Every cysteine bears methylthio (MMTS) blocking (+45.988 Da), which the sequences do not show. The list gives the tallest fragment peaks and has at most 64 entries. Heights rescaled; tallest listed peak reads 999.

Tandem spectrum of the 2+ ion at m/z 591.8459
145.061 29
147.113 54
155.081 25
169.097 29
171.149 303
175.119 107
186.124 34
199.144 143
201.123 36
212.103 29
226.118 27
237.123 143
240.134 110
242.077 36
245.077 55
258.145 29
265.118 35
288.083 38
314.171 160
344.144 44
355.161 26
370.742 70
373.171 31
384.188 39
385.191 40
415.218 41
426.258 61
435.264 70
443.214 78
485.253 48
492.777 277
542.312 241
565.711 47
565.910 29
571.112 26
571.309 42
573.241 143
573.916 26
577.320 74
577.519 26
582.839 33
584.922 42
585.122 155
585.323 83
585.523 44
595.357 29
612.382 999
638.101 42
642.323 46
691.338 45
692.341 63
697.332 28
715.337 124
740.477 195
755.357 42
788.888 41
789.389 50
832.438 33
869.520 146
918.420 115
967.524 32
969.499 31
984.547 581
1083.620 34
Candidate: VVDEKPLNIR (99%)
Elemental formula: C52H91N15O16
Calculated mass: 1181.6768 Da
Explained intensity: 66%
Bond coverage: 6 of 9
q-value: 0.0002
Species: Mus musculus
Precursor neutral mass: 1181.677 Da
Stretches of unproven order: P6-I9
Fragment assignments: y_1 at 175.12 | y_5 at 612.38 | y_6 at 740.48 | y_6^2+ at 370.74 | y_7 at 869.52 | y_7^2+ at 435.26 | y_8 at 984.55 | y_8^2+ at 492.78 | y_9 at 1083.62 | y_9^2+ at 542.31 | b_2 at 199.14 | b_3 at 314.17 | b_4 at 443.21 | b_5 at 571.31 | y_5-17 at 595.36 | y_7-18^2+ at 426.26 | y_8-17 at 967.52 | a_2 at 171.15 | a_4 at 415.22 | precursor-18^2+ at 582.84 | internal EK-18 at 240.13 | internal DE at 245.08 | internal EK at 258.15 | internal VDE at 344.14 | internal DEK-18 at 355.16 | internal DEK at 373.17

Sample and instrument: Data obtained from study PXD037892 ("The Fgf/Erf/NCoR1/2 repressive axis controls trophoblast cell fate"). Species sampled: Mus musculus. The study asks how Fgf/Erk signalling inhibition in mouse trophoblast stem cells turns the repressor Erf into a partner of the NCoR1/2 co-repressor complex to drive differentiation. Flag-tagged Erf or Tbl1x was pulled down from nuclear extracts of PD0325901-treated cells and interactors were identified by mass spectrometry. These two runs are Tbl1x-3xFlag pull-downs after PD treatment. Anti-FLAG M2 co-immunoprecipitation from nuclear extracts of Tbl1x-3xFlag trophoblast stem cells; on-bead trypsin/LysC digestion; nano RSLC coupled to Orbitrap Fusion Lumos or Q Exactive HF. The sample: strain: TSGFP trophoblast stem cell line; material: trophoblast stem cells; genotype: Tbl1x-3xFlag overexpression; treatment: PD0325901; dose: 3 µM; extract: anti-FLAG co-immunoprecipitation of nuclear extract, on-bead digest; method: Orbitrap Fusion Lumos. Enzymatic digestion was performed using trypsin. Fragmented by HCD.